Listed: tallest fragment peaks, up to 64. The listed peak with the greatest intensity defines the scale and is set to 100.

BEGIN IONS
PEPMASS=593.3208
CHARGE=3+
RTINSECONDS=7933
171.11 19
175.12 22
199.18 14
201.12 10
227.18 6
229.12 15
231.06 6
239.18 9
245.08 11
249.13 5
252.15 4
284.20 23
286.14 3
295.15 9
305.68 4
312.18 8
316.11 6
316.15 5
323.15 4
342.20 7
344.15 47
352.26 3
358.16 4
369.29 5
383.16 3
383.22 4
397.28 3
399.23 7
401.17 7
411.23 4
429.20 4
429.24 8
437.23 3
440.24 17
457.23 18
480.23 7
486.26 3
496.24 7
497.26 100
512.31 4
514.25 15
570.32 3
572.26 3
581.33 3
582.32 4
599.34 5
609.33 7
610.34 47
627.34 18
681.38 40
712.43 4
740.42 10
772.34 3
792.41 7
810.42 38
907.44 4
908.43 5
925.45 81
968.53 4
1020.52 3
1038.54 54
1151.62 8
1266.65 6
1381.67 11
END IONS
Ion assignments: b2 = 171.11, y1 = 175.12, int LI-CO = 199.18, int ID-CO = 201.12, int LI = 227.18, int ID = 229.12, int DD = 231.06, int DE = 245.08, y5²⁺ = 249.13, b3 = 284.20, y2-NH3 = 295.15, y6²⁺ = 305.68, y2 = 312.18, int DEA = 316.11, int GGAH = 323.15, int LID = 342.20, int IDD = 344.15, int IDE = 358.16, a4 = 369.29, y3 = 383.22, b4 = 397.28, int GLID = 399.23, int IDEA = 429.20, y4 = 440.24, int LIDD = 457.23, y5-NH3 = 480.23, y5 = 497.26, b5 = 512.31, a6 = 599.34, b6-H2O = 609.33, y6 = 610.34, b6 = 627.34, y7 = 681.38, a7 = 712.43, b7 = 740.42, y8-H2O = 792.41, y8 = 810.42, y9-H2O = 907.44, y9-NH3 = 908.43, y9 = 925.45, b9 = 968.53, y10-H2O = 1020.52, y10 = 1038.54, y11 = 1151.62, y12 = 1266.65, y13 = 1381.67
Potential peptides:
#1 IGLIDDIIDEALGGAHR - very high, 99%
Mods: none
Elemental formula: C77H128N22O26
Bonds covered: 15 of 16
Organism: Fusobacterium nucleatum
Observed mass: 1776.941 Da

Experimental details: Organism(s): Fusobacterium nucleatum subsp. nucleatum ATCC 23726. Digested with trypsin. For these measurements the instrument was Orbitrap Fusion and fragmentation was done by HCD.